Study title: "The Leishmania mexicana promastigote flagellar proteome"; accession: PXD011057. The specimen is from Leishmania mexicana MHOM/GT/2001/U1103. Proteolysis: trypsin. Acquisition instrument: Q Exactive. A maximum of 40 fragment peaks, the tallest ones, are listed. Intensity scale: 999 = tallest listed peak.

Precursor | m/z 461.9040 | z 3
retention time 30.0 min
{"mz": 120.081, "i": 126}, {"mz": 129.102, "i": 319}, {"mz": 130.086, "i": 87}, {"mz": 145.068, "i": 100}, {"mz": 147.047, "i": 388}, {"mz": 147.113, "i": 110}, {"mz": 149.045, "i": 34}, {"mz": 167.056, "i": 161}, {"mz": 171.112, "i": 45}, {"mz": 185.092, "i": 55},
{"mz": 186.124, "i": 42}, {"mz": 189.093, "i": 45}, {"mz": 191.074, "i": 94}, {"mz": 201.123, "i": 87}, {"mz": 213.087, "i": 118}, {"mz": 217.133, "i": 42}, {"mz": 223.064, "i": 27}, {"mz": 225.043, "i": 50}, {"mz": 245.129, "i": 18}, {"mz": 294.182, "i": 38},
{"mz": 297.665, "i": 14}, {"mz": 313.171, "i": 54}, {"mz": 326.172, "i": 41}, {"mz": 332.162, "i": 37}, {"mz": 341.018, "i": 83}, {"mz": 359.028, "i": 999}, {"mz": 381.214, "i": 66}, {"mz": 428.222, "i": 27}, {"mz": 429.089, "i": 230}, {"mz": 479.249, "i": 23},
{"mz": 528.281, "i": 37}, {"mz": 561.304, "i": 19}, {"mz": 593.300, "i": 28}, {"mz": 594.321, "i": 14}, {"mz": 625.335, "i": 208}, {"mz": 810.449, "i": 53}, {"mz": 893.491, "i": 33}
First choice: TPDLM[Oxidation]GKPFSFK
Est. probability: 0.99
Modified residues: oxidation on M5; Molecular formula: C64H98N14O18S; Calculated mass: 1382.6904 Da; Precursor mass error: -0.2 ppm; Share of listed intensity explained: 34%; Cleavages seen: 9 of 11; Organism: Leishmania mexicana; Precursor neutral mass: 1382.690 Da; Residues whose order the peaks leave open: D3-L4, G6-K7
Fragment ions:
| m/z | ion |
|---|---|
| 129.102 | y1-H2O |
| 625.335 | y5 |
| 120.081 | Imm-F |
| 147.113 | y1 |
| 130.086 | y1-NH3 |
| 381.214 | y3 |
| 313.171 | y5++ |
| 810.449 | y7 |
| 171.112 | a2 |
| 326.172 | PDL internal |
| 294.182 | y2 |
| 528.281 | y4 |
| 332.162 | PFS internal |
| 893.491 | y8-CH4SO |
| 593.300 | y10++ |
| 428.222 | y11+++ |
| 479.249 | y8++ |
| 561.304 | y10-CH4SO++ |